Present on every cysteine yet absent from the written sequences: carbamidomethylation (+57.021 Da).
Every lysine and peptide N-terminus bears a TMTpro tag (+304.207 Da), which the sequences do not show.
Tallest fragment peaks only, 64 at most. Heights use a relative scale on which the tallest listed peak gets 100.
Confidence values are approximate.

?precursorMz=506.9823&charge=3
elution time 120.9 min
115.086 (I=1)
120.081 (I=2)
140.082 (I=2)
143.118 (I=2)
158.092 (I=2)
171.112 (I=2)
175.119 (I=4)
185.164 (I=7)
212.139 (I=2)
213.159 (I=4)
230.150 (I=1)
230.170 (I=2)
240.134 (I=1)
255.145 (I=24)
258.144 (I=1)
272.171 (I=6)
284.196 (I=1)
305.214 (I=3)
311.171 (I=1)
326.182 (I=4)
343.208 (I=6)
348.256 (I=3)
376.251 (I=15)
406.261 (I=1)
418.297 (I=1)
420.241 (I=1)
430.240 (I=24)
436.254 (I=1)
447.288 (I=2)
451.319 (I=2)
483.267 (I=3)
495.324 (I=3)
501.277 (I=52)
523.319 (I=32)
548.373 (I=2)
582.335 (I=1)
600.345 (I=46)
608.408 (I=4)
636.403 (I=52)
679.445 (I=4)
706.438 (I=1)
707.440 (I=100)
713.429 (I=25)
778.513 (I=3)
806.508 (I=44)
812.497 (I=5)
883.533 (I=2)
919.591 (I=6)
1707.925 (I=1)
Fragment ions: 175.119 is y1+ +R, 272.171 is y2+ +P, 343.208 is y3+ +A, 430.240 is y4+ +S, 501.277 is y5+ +A, 600.345 is y6+ +V, 713.429 is y7+ +L, 812.497 is y8+ +V, 883.533 is y9+ +A, 376.251 is b1+ +A, 523.319 is b2+ +F, 636.403 is b3+ +L, 707.440 is b4+ +A, 806.508 is b5+ +V, 919.591 is b6+ +L, 158.092 is y1-NH3+, 255.145 is y2-NH3+, 326.182 is y3-NH3+, 483.267 is y5-H2O+, 582.335 is y6-H2O+, 348.256 is a1+, 495.324 is a2+, 608.408 is a3+, 679.445 is a4+, 778.513 is a5+, 143.118 is int AV-CO, 171.112 is int AV, 185.164 is int VL-CO, 213.159 is int VL, 240.134 is int VAS-H2O, 258.144 is int VAS, 284.196 is int LAV, 120.081 is immonium F, 305.214 is tag ion
Sequence: AFLAVLVASAPR, firm, 99%
Molecular formula: C65[13C]7H120N16[15N]2O17 | Share of listed intensity explained: 95% | Bonds covered: 11 of 11 | Source protein: Beta-1,3-galactosyltransferase 6 (B3galt6, Q91Z92) | Taxon: Mus musculus

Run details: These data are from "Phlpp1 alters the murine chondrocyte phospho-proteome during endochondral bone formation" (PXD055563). Species sampled: Mus musculus. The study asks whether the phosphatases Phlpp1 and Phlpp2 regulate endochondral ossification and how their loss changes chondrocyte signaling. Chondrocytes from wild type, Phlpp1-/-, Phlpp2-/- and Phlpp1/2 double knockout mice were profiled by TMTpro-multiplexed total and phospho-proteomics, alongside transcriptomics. Recorded for this sample: material: chondrocytes; extract: total protein (unenriched); fraction: 11. The protease used was trypsin. The spectra were recorded on Orbitrap Fusion Lumos.